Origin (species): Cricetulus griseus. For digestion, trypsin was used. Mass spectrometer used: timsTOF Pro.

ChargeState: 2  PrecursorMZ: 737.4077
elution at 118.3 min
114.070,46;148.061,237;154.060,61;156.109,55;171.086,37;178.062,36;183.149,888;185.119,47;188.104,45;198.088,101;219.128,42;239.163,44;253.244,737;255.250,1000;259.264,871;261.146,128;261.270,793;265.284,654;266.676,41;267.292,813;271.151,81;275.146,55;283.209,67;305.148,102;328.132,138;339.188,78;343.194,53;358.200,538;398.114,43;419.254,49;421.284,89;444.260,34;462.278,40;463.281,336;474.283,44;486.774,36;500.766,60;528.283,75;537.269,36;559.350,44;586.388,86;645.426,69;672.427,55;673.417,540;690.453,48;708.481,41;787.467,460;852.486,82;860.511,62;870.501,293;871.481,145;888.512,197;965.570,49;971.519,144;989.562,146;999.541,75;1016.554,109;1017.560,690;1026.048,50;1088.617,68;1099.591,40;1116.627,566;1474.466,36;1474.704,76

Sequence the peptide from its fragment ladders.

With a charge of 2+, the precursor at m/z 737.4077 amounts to 1472.801 Da as a neutral molecule.

y series, C-terminal end first, starting from the mass of water plus a proton (19.018):
y1 148.061: +129.043 = E
y2 261.146: +113.085 = L/I
y3 358.200: +97.054 = P
Intact peptide (MH+) less the final y ion: 1115.61 = a stretch that the mass alone does not identify

Take a proton (1.007) as the start and read the b series from the N-terminus:
b2 463.281: +462.274 = a mass that would fit A + S, or G + T, after taking off the terminal +304.21
b4 673.417: +210.136 = a mass that would fit L/I + P
b5 787.467: +114.050 = N
b6 888.512: +101.045 = T
b7 1017.560: +129.048 = E
b8 1116.627: +99.067 = V
From: last b ion; to: whole peptide (MH+ - H2O); difference: 339.17 = a stretch that the mass alone does not identify

These singly charged ions give only part of the sequence: [462.274 Da][210.136 Da]NTEVPLE. Read L as L or I.

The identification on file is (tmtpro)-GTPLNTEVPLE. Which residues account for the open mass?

462.274 = (tmtpro)-GT (calculated 462.276)
210.136 = PL (calculated 210.137)
Calculated mass 1472.805 Da; observed 1472.801 Da.

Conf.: near certain
Assigned peaks: b7 = 1017.560; b8 = 1116.627; b4 = 673.417; y3 = 358.200; b5 = 787.467; b2 = 463.281; b6-H2O = 870.501; y1 = 148.061; b6 = 888.512; a7 = 989.562; b6-NH3 = 871.481; y2 = 261.146; b7-H2O = 999.541; a4 = 645.426; b8-NH3 = 1099.591